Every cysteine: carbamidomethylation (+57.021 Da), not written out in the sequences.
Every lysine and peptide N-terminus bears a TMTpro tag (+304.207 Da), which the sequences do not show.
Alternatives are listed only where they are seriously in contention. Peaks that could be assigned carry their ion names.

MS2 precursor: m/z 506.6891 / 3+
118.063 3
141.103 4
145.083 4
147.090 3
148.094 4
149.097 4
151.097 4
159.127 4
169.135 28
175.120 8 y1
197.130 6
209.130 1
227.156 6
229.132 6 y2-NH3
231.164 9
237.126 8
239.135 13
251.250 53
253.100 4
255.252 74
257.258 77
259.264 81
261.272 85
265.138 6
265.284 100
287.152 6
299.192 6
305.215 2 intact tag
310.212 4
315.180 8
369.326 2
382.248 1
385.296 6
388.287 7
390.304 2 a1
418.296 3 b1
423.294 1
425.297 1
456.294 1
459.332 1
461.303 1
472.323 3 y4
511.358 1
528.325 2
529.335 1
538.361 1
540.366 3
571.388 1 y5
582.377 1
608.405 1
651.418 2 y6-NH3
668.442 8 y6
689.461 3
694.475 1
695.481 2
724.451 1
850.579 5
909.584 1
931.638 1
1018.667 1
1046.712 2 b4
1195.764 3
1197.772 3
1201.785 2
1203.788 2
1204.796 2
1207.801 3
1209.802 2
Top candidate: LKPVLIAR
Match probability: 0.90
Modifications: only the fixed ones | Elemental formula: C59[13C]14H130N14[15N]4O15 | Intensity explained: 5% | Bonds covered: 5 of 7 | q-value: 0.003 | Precursor neutral mass: 1517.045 Da | Order not fixed by the main ion series: L5-A7

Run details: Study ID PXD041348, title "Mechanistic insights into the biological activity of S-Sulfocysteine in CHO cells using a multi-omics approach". The sample comes from Cricetulus griseus. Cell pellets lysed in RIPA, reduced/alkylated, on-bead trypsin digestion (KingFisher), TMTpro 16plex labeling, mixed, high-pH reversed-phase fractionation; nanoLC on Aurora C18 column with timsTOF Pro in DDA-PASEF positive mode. The sample: run type: fraction series; strain: CHO-K1 GS; material: cells; extract: tryptic peptides, high pH reversed-phase fraction; fraction: fraction 4. Protease used: trypsin. Measurements were performed with timsTOF Pro as the instrument.